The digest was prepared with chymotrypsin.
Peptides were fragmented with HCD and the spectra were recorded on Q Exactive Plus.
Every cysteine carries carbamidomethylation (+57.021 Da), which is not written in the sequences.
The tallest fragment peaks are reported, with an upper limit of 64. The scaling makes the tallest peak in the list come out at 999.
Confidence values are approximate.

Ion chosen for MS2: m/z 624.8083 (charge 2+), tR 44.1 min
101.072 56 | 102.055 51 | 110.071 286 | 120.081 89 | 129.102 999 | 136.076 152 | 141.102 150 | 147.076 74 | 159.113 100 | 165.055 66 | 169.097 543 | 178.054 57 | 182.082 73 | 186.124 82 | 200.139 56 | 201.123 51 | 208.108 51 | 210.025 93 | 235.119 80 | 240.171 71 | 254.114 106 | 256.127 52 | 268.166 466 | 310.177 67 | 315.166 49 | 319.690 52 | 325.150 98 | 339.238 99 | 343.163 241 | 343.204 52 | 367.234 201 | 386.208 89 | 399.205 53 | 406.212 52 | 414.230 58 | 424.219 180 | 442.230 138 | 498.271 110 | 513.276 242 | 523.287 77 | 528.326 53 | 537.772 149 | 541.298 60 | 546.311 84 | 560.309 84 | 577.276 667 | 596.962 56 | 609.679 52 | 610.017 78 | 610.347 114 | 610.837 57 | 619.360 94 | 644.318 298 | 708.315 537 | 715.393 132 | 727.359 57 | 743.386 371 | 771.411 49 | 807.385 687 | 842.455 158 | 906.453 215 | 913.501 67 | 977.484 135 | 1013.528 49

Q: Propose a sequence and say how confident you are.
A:
#1 SSPAVVMPTM[+15.9949]GR (confidence 99%)

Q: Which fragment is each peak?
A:
ion	m/z
y7	807.385
y5	577.276
y6	708.315
int. PAV	268.166
y7-CH4SO	743.386
y6-CH4SO	644.318
y5-CH4SO	513.276
b4	343.163
y8	906.453
int. PAVV	367.234
b5-H2O	424.219
y8-CH4SO	842.455
y10 2+	537.772
b5	442.230
y9	977.484
int. PAVVM	498.271
b3-H2O	254.114
b4-H2O	325.150
b6-H2O	523.287
a2	147.076
b6	541.298
int. SPA	256.127
a4	315.166